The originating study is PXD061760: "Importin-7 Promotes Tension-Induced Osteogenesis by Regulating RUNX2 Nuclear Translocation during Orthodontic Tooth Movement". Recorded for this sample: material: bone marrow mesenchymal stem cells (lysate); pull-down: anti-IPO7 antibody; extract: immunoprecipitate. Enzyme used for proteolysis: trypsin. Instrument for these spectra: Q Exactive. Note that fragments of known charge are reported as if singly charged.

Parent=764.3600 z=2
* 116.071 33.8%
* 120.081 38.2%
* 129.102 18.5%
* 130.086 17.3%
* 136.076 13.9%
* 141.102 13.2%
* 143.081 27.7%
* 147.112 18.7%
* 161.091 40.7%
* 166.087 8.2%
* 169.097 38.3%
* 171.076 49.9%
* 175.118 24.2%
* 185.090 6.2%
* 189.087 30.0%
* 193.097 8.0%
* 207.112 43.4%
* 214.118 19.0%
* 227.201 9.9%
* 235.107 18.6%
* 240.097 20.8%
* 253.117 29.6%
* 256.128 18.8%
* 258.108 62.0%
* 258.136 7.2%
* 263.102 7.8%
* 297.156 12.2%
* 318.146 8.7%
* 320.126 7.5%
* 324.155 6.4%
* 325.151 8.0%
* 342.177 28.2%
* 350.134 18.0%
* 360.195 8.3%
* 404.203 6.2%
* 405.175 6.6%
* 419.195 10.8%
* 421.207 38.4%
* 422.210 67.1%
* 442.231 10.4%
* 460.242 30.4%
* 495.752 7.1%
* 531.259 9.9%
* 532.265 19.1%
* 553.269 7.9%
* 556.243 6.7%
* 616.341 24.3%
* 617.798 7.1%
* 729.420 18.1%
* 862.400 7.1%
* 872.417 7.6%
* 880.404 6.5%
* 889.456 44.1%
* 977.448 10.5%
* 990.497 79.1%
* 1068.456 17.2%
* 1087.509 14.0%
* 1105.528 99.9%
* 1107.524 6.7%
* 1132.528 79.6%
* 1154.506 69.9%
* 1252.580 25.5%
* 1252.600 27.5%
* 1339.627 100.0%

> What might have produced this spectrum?
STSFDTC(+57.02)LRPSEK, probability 0.99

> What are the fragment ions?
{"147.112": "y1", "460.242": "y4", "616.341": "y5", "729.420": "y6", "889.456": "y7", "990.497": "y8", "495.752": "y8^2", "1105.528": "y9", "553.269": "y9^2", "1252.600": "y10", "1339.627": "y11", "189.087": "b2", "129.102": "y1-H2O", "130.086": "y1-NH3", "442.231": "y4-H2O", "1087.509": "y9-H2O", "617.798": "y10-H2O^2", "171.076": "b2-H2O", "258.108": "b3-H2O", "405.175": "b4-H2O", "161.091": "a2", "185.090": "int PS", "207.112": "int SF-CO", "235.107": "int SF", "263.102": "int FD", "350.134": "int SFD", "120.081": "imm(F)"}